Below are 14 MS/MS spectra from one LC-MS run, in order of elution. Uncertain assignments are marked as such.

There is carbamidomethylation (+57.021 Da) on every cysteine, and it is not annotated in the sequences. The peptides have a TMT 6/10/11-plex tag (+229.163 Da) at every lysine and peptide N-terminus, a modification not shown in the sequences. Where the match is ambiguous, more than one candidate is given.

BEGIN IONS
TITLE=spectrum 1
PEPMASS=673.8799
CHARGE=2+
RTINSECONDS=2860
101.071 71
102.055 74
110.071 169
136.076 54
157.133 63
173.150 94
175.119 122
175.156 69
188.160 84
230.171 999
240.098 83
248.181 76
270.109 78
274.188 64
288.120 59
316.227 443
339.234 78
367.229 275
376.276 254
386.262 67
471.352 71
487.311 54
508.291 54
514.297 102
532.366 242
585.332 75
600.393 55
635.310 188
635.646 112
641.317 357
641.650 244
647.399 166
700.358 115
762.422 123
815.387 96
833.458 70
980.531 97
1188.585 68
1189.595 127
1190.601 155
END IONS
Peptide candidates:
* HFAN(deam)DGVK (0.99)
Theoretical neutral mass: 1345.7396 Da | Precursor neutral mass: 1345.745 Da
Assigned peaks: 230.17 tag ion | 367.23 b1 | 376.28 y1 | 532.37 y3 | 110.07 immonium H | 647.40 y4 | 762.42 y5 | 700.36 b4 | 514.30 b2 | 980.53 y7 | 815.39 b5 | 339.23 a1 | 585.33 b3 | 833.46 y6

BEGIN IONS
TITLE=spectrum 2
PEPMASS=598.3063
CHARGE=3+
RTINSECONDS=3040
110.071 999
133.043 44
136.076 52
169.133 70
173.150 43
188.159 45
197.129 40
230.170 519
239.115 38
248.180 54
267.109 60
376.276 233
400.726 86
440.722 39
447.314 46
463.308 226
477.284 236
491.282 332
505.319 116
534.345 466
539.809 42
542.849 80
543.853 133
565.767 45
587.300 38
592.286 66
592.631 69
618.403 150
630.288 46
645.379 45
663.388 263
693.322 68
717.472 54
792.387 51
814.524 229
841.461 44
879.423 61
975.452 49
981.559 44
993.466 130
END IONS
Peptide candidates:
* W(ox)CTVSNHEASK (0.75)
Precursor neutral mass: 1791.897 Da
Assigned peaks: 110.07 immonium H | 230.17 tag ion | 534.35 y3 | 663.39 y4 | 376.28 y1 | 463.31 y2 | 993.47 b6 | 400.73 y5^2 | 592.63 precursor-NH3^3 | 693.32 b3 | 879.42 b5 | 267.11 HE internal | 792.39 b4 | 975.45 b6-H2O | 630.29 b8^2 | 645.38 y4-H2O | 565.77 b7^2 | 133.04 immonium C(cam) | 239.12 HE-CO internal

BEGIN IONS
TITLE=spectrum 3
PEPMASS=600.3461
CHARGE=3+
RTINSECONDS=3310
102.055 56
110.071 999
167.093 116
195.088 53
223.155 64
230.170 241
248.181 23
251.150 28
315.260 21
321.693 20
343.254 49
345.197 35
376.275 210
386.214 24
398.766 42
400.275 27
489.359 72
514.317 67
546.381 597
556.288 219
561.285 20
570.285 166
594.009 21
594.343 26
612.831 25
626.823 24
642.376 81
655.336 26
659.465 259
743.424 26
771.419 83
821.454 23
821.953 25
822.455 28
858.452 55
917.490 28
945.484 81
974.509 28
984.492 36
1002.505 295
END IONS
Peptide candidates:
* LGNQESSGHIGLK at M+1 (0.99)
Theoretical neutral mass: 1797.0150 Da | Precursor neutral mass: 1798.016 Da (M+1 peak)
Assigned peaks: 110.07 immonium H | 546.38 y3 | 1002.51 b8 | 659.47 y4 | 230.17 tag ion | 376.28 y1 | 570.29 b9^2 | 167.09 GH-CO internal | 771.42 b5 | 642.38 b4 | 945.48 b7 | 489.36 y2 | 514.32 b3 | 223.16 HI-CO internal | 102.06 immonium E | 858.45 b6 | 195.09 GH internal | 343.25 b1 | 398.77 y5^2 | 984.49 b8-H2O | 974.51 a8 | 251.15 HI internal | 917.49 a7 | 400.28 b2 | 743.42 a5 | 655.34 b11^2 | 594.34 precursor-H2O^3+i | 626.82 b10^2 | 315.26 a1 | 594.01 precursor-H2O^3 | 561.29 b9-H2O^2

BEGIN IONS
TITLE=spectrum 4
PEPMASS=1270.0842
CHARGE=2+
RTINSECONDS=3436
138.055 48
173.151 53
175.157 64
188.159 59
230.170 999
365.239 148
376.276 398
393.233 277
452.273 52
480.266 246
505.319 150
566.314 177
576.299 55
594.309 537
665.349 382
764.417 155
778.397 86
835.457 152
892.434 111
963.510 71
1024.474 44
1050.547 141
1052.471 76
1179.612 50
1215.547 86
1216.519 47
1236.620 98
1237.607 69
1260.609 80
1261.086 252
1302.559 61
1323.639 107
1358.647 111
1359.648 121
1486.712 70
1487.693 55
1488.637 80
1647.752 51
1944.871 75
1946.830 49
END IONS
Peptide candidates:
* YSNPSNCYSGESQAVCEK at M+1 (0.99)
Theoretical neutral mass: 2537.1568 Da | Precursor neutral mass: 2538.154 Da (M+1 peak)
Assigned peaks: 230.17 tag ion | 594.31 b3 | 376.28 y1 | 665.35 y3 | 393.23 b1 | 1261.09 precursor-NH3^2 | 480.27 b2 | 566.31 a3 | 764.42 y4 | 835.46 y5 | 505.32 y2 | 365.24 a1 | 1050.55 y7 | 892.43 b6 | 1323.64 y10 | 1236.62 y9 | 1215.55 b8 | 778.40 b5 | 1488.64 b11 | 1052.47 b7 | 1944.87 y15 | 963.51 y6 | 1486.71 y11 | 1302.56 b9 | 576.30 b3-H2O | 452.27 a2 | 1024.47 a7

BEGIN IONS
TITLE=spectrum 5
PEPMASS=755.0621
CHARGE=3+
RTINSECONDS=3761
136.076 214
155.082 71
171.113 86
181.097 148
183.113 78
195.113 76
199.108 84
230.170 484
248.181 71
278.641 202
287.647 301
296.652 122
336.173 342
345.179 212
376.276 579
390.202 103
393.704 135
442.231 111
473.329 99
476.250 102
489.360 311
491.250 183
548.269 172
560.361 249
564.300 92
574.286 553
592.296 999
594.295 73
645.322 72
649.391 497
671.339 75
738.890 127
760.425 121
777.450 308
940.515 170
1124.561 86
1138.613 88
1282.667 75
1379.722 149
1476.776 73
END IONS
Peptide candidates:
* CTTPPPPSGPTYQCLK at M+1 (0.99)
Theoretical neutral mass: 2261.1590 Da | Precursor neutral mass: 2262.164 Da (M+1 peak)
Assigned peaks: 592.30 b3 | 376.28 y1 | 574.29 b3-H2O | 649.39 y3 | 230.17 tag ion | 489.36 y2 | 777.45 y4 | 136.08 immonium Y | 491.25 b2 | 940.52 y5 | 1379.72 y10 | 181.10 TP-H2O internal | 738.89 y11^2 | 760.43 y4-NH3 | 390.20 b1 | 476.25 PPPPS internal | 564.30 a3 | 1138.61 y7 | 1124.56 b9 | 171.11 TP-CO internal | 199.11 TP internal | 195.11 PP internal | 671.34 b4-H2O | 1282.67 y9 | 1476.78 y11 | 155.08 GP internal

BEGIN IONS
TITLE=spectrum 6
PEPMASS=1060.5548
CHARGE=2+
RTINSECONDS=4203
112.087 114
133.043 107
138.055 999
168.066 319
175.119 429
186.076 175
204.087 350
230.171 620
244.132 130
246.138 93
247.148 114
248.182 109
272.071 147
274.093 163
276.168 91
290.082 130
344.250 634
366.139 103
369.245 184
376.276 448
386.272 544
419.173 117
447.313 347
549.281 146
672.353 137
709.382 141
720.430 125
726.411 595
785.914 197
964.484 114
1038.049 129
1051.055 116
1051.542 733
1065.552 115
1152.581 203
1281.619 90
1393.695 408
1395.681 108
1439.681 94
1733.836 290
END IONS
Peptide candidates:
* RPQDALNSMTLNICTR at M+1 (0.90)
Theoretical neutral mass: 2118.0877 Da | Precursor neutral mass: 2119.095 Da (M+1 peak)
Assigned peaks: 1051.54 precursor-NH3^2 | 230.17 tag ion | 726.41 b4 | 386.27 b1 | 175.12 y1 | 1393.70 y12 | 1733.84 y15 | 785.91 b12^2 | 549.28 y4 | 709.38 b4-NH3 | 672.35 b10^2 | 419.17 y3-NH3 | 1051.06 precursor-H2O^2 | 964.48 b15-NH3^2 | 112.09 immonium R-NH3 | 133.04 immonium C(cam) | 276.17 y2

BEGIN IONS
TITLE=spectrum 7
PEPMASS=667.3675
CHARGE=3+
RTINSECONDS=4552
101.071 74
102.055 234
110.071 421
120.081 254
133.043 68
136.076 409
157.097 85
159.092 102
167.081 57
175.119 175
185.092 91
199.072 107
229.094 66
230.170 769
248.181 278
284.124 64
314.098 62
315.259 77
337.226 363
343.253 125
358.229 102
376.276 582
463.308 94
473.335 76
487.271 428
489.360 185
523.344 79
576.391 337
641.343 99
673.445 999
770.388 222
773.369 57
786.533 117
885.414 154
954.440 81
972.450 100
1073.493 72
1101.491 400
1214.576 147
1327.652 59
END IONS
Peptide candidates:
* QEPGEN(deam)SEILPSLK (0.99)
Theoretical neutral mass: 1999.0879 Da | Precursor neutral mass: 1999.081 Da
Assigned peaks: 673.45 y4 | 230.17 tag ion | 376.28 y1 | 487.27 b2 | 1101.49 b8 | 337.23 y4^2 | 576.39 y3 | 102.06 immonium E | 770.39 b5 | 489.36 y2 | 885.41 b6 | 1214.58 b9 | 786.53 y5 | 358.23 b1 | 972.45 b7 | 641.34 b4 | 185.09 PS internal | 157.10 PS-CO internal | 954.44 b7-H2O | 101.07 immonium Q | 1073.49 a8 | 284.12 EPG internal | 1327.65 b10 | 167.08 PS-H2O internal

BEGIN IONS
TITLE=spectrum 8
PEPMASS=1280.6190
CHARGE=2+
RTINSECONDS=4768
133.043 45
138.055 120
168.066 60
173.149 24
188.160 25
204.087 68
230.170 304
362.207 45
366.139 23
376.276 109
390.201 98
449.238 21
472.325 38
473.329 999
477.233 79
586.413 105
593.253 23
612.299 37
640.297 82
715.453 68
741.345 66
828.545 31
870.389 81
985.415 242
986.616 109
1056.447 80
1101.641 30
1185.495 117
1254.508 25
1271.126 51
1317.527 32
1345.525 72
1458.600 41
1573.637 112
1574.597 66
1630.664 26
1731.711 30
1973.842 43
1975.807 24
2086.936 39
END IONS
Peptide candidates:
* CSYTEDAECIDGTIEIPK at M+1 (0.99)
Theoretical neutral mass: 2558.2286 Da | Precursor neutral mass: 2559.223 Da (M+1 peak)
Assigned peaks: 473.33 y2 | 230.17 tag ion | 985.42 b6 | 1185.50 b8 | 1573.64 b11 | 986.62 y7 | 376.28 y1 | 586.41 y3 | 390.20 b1 | 640.30 b3 | 870.39 b5 | 1056.45 b7 | 477.23 b2 | 1345.53 b9 | 715.45 y4 | 741.35 b4 | 1271.13 precursor-H2O^2 | 133.04 immonium C(cam) | 362.21 a1 | 1973.84 b15 | 1458.60 b10 | 2086.94 b16 | 612.30 a3 | 1317.53 a9 | 828.55 y5 | 1731.71 b13 | 1101.64 y8 | 1630.66 b12 | 449.24 a2

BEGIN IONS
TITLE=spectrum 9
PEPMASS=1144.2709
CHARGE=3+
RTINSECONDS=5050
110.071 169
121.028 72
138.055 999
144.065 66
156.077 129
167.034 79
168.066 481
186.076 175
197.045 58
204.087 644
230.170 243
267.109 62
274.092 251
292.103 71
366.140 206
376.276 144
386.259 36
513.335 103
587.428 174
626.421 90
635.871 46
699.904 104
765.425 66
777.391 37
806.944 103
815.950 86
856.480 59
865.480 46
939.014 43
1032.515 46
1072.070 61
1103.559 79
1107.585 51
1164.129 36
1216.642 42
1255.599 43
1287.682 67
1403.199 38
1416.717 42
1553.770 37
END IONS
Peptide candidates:
* KPEVTQEQMTVFHEALACMDLHK at M+1 (0.99)
Theoretical neutral mass: 3428.7863 Da | Precursor neutral mass: 3429.791 Da (M+1 peak)
Assigned peaks: 230.17 tag ion | 587.43 b1 | 110.07 immonium H | 376.28 y1 | 699.90 b8^2 | 806.94 b10-H2O^2 | 513.34 y2 | 626.42 y3 | 815.95 b10^2 | 1103.56 y7 | 1287.68 y9 | 765.43 b9^2 | 1072.07 b14^2 | 856.48 b11-H2O^2 | 1107.59 b15^2 | 865.48 b11^2 | 1032.52 y6 | 635.87 b7^2 | 939.01 b12^2 | 1416.72 y10 | 1216.64 y8 | 777.39 y11^2 | 1553.77 y11 | 1164.13 b16^2

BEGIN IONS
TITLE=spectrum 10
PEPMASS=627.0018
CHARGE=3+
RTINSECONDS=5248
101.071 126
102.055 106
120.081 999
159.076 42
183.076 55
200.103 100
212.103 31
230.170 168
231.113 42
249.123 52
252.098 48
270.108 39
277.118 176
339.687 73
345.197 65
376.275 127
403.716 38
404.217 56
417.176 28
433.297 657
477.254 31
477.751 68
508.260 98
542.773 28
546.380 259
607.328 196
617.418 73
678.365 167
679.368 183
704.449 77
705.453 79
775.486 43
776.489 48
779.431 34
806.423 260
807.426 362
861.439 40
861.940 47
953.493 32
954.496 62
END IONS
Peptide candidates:
* DYVAQFEASALGK with a sodium ion in place of a proton (+21.982 Da); the site is not settled (0.90)
Precursor neutral mass: 1877.984 Da
Assigned peaks: 120.08 immonium F | 433.30 y2 | 806.42 b5 | 546.38 y3 | 607.33 b3 | 230.17 tag ion | 678.37 b4 | 376.28 y1 | 101.07 immonium Q | 200.10 AQ internal | 508.26 b2 | 704.45 y5 | 617.42 y4 | 345.20 b1 | 775.49 y6 | 159.08 AS internal | 953.49 b6

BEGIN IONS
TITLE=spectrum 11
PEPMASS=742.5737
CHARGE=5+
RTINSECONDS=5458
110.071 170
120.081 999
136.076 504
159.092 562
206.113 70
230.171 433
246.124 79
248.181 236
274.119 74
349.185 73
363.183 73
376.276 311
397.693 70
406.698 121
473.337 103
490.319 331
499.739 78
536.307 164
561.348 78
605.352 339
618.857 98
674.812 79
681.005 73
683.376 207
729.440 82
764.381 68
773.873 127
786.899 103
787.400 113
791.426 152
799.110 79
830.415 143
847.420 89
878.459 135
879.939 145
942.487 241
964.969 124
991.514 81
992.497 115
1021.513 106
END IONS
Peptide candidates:
* DGWHSWPIVHQWPQGPSTVDAAFSWDNK at M+2 (0.90)
Theoretical neutral mass: 3705.8159 Da | Precursor neutral mass: 3707.832 Da (M+2 peak)
Assigned peaks: 120.08 immonium F | 159.09 immonium W | 230.17 tag ion | 605.35 y3 | 490.32 y2 | 376.28 y1 | 110.07 immonium H | 791.43 y4 | 879.94 b12^2 | 878.46 y5 | 406.70 b5^2 | 992.50 b14^2 | 787.40 b11^2+i | 786.90 b11^2 | 847.42 b20^3 | 246.12 SW-CO internal | 499.74 b6^2 | 274.12 SW internal | 363.18 b4^2 | 681.01 b15^3 | 397.69 b5-H2O^2

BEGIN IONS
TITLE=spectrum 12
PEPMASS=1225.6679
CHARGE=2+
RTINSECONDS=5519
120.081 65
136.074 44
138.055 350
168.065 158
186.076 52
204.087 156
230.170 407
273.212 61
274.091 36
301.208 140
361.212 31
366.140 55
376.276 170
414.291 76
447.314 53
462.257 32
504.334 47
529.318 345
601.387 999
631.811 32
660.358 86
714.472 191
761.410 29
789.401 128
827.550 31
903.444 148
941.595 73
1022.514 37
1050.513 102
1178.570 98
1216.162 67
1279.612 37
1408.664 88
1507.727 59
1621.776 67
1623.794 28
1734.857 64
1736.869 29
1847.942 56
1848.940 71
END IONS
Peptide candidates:
* ALDMENFQTEVNILPGAK at M+2 (0.99)
Theoretical neutral mass: 2447.3136 Da | Precursor neutral mass: 2449.321 Da (M+2 peak)
Assigned peaks: 601.39 y4 | 230.17 tag ion | 529.32 b3 | 714.47 y5 | 376.28 y1 | 903.44 b6 | 301.21 b1 | 789.40 b5 | 1050.51 b7 | 1178.57 b8 | 1408.66 b10 | 660.36 b4 | 414.29 b2 | 941.60 y7 | 1848.94 b14+i | 1621.78 b12 | 120.08 immonium F | 1734.86 b13 | 273.21 a1 | 1507.73 b11 | 1847.94 b14 | 447.31 y2 | 504.33 y3 | 1279.61 b9 | 1022.51 a7 | 827.55 y6 | 761.41 a5

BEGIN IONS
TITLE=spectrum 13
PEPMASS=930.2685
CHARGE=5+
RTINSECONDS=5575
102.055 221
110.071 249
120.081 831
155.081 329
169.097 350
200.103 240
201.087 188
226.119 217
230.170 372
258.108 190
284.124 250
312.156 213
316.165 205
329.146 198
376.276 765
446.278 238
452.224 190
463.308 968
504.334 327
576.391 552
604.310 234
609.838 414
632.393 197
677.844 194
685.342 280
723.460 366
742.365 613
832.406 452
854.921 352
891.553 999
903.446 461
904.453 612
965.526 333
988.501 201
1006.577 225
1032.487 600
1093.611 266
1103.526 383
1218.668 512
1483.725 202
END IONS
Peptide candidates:
* FVSVTCHFFEPQVPAPGEENASASQGPVDLPGVGEFQQK at M+2 (0.80)
* FVSVTCHFFEPQVPAPGEEN(deam)ASASQGPVDLPGVGEFQQK at M+1 (0.05)
Either deamidation, or the instrument picked a heavier isotope.
Precursor neutral mass: 4646.306 Da (M+2 peak)
Assigned peaks (top candidate): 120.08 immonium F | 376.28 y1 | 742.37 b10^2 | 904.45 b13^2 | 1218.67 y9 | 609.84 y9^2 | 230.17 tag ion | 854.92 b12^2 | 169.10 PA internal | 965.53 y6 | 155.08 PG internal | 504.33 y2 | 284.12 PGE internal | 110.07 immonium H | 604.31 b8^2 | 102.06 immonium E | 226.12 PQ internal | 312.16 PVD internal | 1483.73 b10 | 988.50 b15^2 | 632.39 y3 | 677.84 b9^2

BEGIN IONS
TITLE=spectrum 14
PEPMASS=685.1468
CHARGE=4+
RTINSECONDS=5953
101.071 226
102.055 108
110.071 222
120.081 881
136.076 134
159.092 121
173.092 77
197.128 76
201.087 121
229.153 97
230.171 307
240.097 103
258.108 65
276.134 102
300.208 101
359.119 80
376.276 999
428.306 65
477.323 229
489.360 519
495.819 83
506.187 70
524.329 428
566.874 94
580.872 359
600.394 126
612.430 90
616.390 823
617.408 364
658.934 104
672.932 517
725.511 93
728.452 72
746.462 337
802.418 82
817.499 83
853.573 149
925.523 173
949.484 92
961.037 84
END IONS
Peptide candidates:
* VVIALQHGLAIFQDDAAEQLK (0.99)
Theoretical neutral mass: 2736.5580 Da | Precursor neutral mass: 2736.558 Da
Assigned peaks: 376.28 y1 | 120.08 immonium F | 616.39 b10^2 | 489.36 y2 | 672.93 b11^2 | 524.33 b8^2 | 580.87 b9^2 | 746.46 y4 | 230.17 tag ion | 101.07 immonium Q | 110.07 immonium H | 925.52 b15^2 | 853.57 b6 | 600.39 y3-NH3 | 201.09 AE internal | 102.06 immonium E | 240.10 EQ-H2O internal | 276.13 FQ internal | 725.51 b5 | 612.43 b4 | 961.04 b16^2 | 817.50 y5 | 495.82 b7^2 | 359.12 QDD internal | 173.09 AE-CO internal | 728.45 y4-H2O | 506.19 FQDD internal | 258.11 EQ internal | 428.31 b2

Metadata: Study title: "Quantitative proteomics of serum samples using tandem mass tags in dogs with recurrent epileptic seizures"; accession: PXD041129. Species sampled: Canis lupus. Serum proteins reduced, alkylated, acetone precipitated, trypsin digested, TMT six-plex labeled, combined with internal standard pool; nanoLC C18 120 min gradient, Q Exactive Plus DDA Top8. Recorded for this sample: material: serum. The protease used was trypsin.